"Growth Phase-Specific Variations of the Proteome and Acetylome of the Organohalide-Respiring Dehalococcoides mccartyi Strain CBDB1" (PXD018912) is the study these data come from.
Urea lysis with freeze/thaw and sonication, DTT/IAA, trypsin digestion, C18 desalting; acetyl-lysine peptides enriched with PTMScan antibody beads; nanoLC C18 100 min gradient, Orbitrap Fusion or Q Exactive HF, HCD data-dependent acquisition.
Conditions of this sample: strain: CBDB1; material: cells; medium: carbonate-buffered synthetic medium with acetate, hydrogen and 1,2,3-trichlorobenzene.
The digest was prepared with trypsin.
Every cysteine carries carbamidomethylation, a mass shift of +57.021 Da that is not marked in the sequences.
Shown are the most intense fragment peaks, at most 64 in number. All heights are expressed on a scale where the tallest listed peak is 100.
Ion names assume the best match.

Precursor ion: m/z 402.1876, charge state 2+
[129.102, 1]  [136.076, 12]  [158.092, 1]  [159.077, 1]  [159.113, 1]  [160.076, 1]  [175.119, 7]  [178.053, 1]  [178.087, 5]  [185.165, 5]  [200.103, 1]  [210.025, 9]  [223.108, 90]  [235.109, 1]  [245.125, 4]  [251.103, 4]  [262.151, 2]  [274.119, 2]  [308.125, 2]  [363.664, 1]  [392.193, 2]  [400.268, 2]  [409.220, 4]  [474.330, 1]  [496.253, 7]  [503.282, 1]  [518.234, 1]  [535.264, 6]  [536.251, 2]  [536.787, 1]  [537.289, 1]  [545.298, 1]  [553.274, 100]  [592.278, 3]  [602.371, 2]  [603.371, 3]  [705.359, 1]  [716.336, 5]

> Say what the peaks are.
136.076 [imm. Y], 158.092 [y(1)-NH3], 175.119 [y(1)], 223.108 [a(2)], 235.109 [int. SF], 245.125 [y(2)-NH3], 251.103 [b(2)], 262.151 [y(2)], 308.125 [b(3)], 392.193 [y(3)-NH3], 409.220 [y(3)], 496.253 [y(4)], 535.264 [y(5)-H2O], 536.251 [y(5)-NH3], 553.274 [y(5)], 716.336 [y(6)]

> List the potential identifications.
SYGSFSR [99%]

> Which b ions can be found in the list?
b2 and b3.